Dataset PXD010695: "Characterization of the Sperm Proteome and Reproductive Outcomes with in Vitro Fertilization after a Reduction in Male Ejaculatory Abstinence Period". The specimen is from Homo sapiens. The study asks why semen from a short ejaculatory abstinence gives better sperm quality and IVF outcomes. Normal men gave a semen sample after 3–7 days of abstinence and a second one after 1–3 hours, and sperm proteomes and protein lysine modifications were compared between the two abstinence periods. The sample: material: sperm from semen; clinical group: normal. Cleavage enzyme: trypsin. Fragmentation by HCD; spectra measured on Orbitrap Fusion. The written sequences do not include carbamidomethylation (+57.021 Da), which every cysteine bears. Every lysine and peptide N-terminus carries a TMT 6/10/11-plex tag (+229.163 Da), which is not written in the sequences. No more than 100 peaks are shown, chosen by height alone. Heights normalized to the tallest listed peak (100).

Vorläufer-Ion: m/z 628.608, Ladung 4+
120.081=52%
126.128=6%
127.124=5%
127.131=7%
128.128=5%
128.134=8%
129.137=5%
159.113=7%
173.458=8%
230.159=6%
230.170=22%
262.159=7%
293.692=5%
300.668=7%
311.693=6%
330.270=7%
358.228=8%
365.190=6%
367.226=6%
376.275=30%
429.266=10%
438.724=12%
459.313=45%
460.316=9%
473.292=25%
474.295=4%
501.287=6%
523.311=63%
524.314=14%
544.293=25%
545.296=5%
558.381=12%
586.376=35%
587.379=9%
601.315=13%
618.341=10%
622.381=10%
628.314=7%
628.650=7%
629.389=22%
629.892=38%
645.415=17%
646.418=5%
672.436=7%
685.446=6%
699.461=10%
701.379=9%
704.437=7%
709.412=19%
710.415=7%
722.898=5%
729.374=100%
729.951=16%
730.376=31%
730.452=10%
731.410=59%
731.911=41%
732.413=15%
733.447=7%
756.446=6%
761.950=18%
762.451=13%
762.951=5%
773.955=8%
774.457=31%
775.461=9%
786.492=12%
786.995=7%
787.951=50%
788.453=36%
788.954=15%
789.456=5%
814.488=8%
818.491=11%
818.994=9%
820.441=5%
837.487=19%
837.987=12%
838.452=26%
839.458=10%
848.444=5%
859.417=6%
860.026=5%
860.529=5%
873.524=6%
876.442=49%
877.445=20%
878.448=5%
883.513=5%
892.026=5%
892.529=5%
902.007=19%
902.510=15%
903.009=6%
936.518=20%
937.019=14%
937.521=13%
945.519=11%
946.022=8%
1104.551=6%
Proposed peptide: QAN[Deamidated]GQFIDKLVESVM[Oxidation]K
P(correct): 99%
Alternatives: -
Modified residues: deamidation on N3 and oxidation on M15 | Chemical formula: C103[13C]12H190N23[15N]3O33S | Theoretical neutral mass: 2510.4023 Da | Intensity explained: 89% | Bonds covered: 15 of 15 | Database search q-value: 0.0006 | Source protein: A-kinase anchor protein 4 (AKAP4, Q5JQC9) | Residues: 691-706 | Species: Homo sapiens | Precursor neutral mass: 2510.403 Da | Residues whose order the peaks leave open: none
Ions assigned: 376.275 y(1); 523.311 y(2); 262.159 y(2)++; 622.381 y(3); 311.693 y(3)++; 709.412 y(4); 838.452 y(5); 704.437 y(8)++; 761.950 y(9)++; 818.491 y(10)++; 892.026 y(11)++; 358.228 b(1); 429.266 b(2); 544.293 b(3); 601.315 b(4); 729.374 b(5); 876.442 b(6); 1104.551 b(8); 731.410 b(9)++; 787.951 b(10)++; 837.487 b(11)++; 902.007 b(12)++; 945.519 b(13)++; 459.313 y(2)-CH4SO; 230.159 y(2)-CH4SO++; 558.381 y(3)-CH4SO; 645.415 y(4)-CH4SO; 774.457 y(5)-CH4SO; 820.441 y(5)-H2O; 873.524 y(6)-CH4SO; 672.436 y(8)-CH4SO++; 729.951 y(9)-CH4SO++; 786.492 y(10)-CH4SO++; 860.026 y(11)-CH4SO++; 883.513 y(11)-NH3++; 859.417 b(6)-NH3; 722.898 b(9)-NH3++; 936.518 b(13)-H2O++; 701.379 a(5); 848.444 a(6); 473.292 int. DK; 586.376 int. IDK; 685.446 int. DKLV; 699.461 int. IDKL; 733.447 int. FIDK; 120.081 immonium F; 230.170 cleaved tag; 126.128 tag reporter; 127.124 tag reporter; 127.131 tag reporter; 128.128 tag reporter; 128.134 tag reporter; 129.137 tag reporter; 460.316 y(2)-CH4SO M+1; 474.295 int. DK M+1; 524.314 y(2) M+1; 545.296 b(3) M+1; 587.379 int. IDK M+1; 646.418 y(4)-CH4SO M+1; 710.415 y(4) M+1; 730.376 b(5) M+1; 730.452 y(9)-CH4SO++ M+1; 731.911 b(9)++ M+1; 732.413 b(9)++ M+2; 762.451 y(9)++ M+1; 762.951 y(9)++ M+2; 775.461 y(5)-CH4SO M+1; 786.995 y(10)-CH4SO++ M+1; 788.453 b(10)++ M+1; 788.954 b(10)++ M+2; 789.456 b(10)++ M+3; 818.994 y(10)++ M+1; 837.987 b(11)++ M+1; 839.458 y(5) M+1; 860.529 y(11)-CH4SO++ M+1; 877.445 b(6) M+1; 878.448 b(6) M+2; 892.529 y(11)++ M+1; 902.510 b(12)++ M+1; 903.009 b(12)++ M+2; 937.019 b(13)-H2O++ M+1; 937.521 b(13)-H2O++ M+2; 946.022 b(13)++ M+1